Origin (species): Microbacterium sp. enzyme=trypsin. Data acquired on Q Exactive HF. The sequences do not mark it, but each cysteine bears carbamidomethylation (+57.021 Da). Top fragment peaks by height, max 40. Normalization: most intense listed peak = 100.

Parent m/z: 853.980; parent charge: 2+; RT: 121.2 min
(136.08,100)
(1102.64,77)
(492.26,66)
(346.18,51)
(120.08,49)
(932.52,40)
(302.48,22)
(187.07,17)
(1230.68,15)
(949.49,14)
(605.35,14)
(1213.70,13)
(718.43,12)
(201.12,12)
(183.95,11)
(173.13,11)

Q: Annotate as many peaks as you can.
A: 492.26 -> y4, 605.35 -> y5 +L, 718.43 -> y6 +L, 932.52 -> y8 +VD, 1102.64 -> y10 +GL, 1230.68 -> y11 +Q, 201.12 -> b2 +LS, 346.18 -> b3-H2O, 173.13 -> a2, 136.08 -> Imm-Y

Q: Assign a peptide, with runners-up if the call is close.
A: LSYLQGLVDLLPYGR
Match confidence: secure, 99%

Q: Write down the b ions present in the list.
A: b2.